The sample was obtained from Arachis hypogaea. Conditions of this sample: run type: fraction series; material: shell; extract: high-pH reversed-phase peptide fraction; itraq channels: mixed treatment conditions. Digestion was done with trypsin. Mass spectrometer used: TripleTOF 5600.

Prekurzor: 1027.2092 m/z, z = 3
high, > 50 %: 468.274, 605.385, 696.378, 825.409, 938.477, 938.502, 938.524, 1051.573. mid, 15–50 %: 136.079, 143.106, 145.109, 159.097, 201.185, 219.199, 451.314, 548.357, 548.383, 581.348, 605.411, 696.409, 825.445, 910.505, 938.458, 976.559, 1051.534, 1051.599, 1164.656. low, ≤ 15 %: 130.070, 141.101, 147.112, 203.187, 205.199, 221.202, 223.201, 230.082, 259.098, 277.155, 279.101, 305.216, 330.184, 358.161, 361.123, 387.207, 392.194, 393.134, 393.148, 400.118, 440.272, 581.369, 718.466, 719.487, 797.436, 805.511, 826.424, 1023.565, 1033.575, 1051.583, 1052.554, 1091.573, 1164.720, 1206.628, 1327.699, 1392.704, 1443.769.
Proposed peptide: [iTRAQ8plex]-YLDELILYDNMWDDGNSLGPK[iTRAQ8plex]
Est. probability: 0.99
Theoretical neutral mass: 3078.5470 Da
Precursor mass error: +19.1 ppm
Matched intensity: 36%
Bonds covered: 13 of 20
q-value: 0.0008
Stretches of unproven order: L7-M11, G15-N16, G19-P20
Peak labels:
451.31,y(1)
605.39,y(3)
718.47,y(4)
805.51,y(5)
976.56,y(7)
1206.63,y(9)
1392.70,y(10)
468.27,b(1)
581.37,b(2)
696.38,b(3)
825.45,b(4)
938.52,b(5)
1051.60,b(6)
1033.58,b(6)-H2O
797.44,a(4)
358.16,int LDE